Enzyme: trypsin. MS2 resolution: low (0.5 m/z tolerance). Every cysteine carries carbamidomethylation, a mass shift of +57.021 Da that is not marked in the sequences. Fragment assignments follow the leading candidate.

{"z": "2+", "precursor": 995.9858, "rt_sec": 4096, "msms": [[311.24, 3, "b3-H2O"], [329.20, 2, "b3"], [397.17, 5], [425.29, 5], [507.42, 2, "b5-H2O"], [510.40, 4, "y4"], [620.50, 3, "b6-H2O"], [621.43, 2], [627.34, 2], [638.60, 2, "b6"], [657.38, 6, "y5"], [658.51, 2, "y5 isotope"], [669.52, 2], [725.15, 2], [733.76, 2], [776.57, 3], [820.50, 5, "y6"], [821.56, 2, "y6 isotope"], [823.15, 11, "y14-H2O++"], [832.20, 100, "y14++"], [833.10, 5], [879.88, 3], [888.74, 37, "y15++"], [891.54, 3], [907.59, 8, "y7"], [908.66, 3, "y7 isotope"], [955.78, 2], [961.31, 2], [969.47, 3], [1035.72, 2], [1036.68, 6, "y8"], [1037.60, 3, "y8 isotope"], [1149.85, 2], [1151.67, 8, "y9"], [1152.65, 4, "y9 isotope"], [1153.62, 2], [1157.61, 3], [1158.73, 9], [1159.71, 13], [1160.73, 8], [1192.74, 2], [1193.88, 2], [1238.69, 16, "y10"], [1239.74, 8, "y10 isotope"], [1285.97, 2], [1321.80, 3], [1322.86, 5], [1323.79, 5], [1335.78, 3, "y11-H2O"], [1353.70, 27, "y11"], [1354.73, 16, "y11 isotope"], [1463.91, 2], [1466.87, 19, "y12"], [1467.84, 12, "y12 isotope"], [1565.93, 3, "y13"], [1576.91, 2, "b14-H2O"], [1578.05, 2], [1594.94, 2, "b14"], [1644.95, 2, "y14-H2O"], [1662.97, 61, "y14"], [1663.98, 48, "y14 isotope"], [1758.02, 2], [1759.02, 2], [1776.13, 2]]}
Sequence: NTLPVLDSDESYFLYSK (almost certain)
Modified residues: none
Share of listed intensity explained: 80%
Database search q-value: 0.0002
Observed mass: 1989.957 Da
Order not fixed by the main ion series: N1-T2, Y15-K17